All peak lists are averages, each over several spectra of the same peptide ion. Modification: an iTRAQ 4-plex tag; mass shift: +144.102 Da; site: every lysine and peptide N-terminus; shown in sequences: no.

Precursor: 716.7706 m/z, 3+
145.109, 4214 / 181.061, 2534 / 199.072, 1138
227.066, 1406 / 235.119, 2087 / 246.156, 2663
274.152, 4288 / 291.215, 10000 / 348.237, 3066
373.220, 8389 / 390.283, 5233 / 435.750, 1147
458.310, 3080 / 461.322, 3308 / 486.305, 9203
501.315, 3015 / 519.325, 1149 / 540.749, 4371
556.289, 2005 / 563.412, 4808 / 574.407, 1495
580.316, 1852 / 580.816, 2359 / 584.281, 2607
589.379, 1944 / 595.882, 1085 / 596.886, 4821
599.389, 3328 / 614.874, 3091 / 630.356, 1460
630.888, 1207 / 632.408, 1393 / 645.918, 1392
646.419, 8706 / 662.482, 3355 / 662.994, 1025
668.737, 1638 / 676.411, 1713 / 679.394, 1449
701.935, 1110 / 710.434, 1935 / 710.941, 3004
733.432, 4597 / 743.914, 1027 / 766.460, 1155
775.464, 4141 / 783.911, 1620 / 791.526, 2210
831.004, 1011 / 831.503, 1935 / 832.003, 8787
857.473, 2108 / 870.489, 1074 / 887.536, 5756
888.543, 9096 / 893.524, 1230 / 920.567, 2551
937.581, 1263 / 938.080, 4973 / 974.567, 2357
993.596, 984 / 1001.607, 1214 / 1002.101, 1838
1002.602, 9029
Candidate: EVIIEEVKEEVKK, probability 0.99
Calculated mass: 2147.2900 Da; Explained intensity: 58%; Backbone bonds with an ion: 12 of 12; Residues whose order the peaks leave open: none
Fragment annotation:
145.109, 4214 whole tag / 181.061, 2534 none / 199.072, 1138 none
227.066, 1406 none / 235.119, 2087 none / 246.156, 2663 a1
274.152, 4288 b1 / 291.215, 10000 y1 / 348.237, 3066 none
373.220, 8389 b2 / 390.283, 5233 none / 435.750, 1147 none
458.310, 3080 a3 / 461.322, 3308 none / 486.305, 9203 b3
501.315, 3015 internal-EVK / 519.325, 1149 none / 540.749, 4371 none
556.289, 2005 none / 563.412, 4808 y2 / 574.407, 1495 none
580.316, 1852 none / 580.816, 2359 none / 584.281, 2607 none
589.379, 1944 none / 595.882, 1085 none / 596.886, 4821 y6 2+
599.389, 3328 b4 / 614.874, 3091 b8 2+ / 630.356, 1460 internal-EEVK
630.888, 1207 none / 632.408, 1393 none / 645.918, 1392 none
646.419, 8706 y7 2+ / 662.482, 3355 y3 / 662.994, 1025 none
668.737, 1638 none / 676.411, 1713 none / 679.394, 1449 b9 2+
701.935, 1110 y8-H2O 2+ / 710.434, 1935 none / 710.941, 3004 y8 2+
733.432, 4597 none / 743.914, 1027 b10 2+ / 766.460, 1155 y9-H2O 2+
775.464, 4141 y9 2+ / 783.911, 1620 none / 791.526, 2210 y4
831.004, 1011 none / 831.503, 1935 none / 832.003, 8787 y10 2+
857.473, 2108 b6 / 870.489, 1074 none / 887.536, 5756 none
888.543, 9096 y11 2+ / 893.524, 1230 none / 920.567, 2551 y5
937.581, 1263 none / 938.080, 4973 y12 2+ / 974.567, 2357 none
993.596, 984 none / 1001.607, 1214 none / 1002.101, 1838 none
1002.602, 9029 none

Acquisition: The sample was prepared from Plasmodium falciparum. Precursor fragmentation: HCD.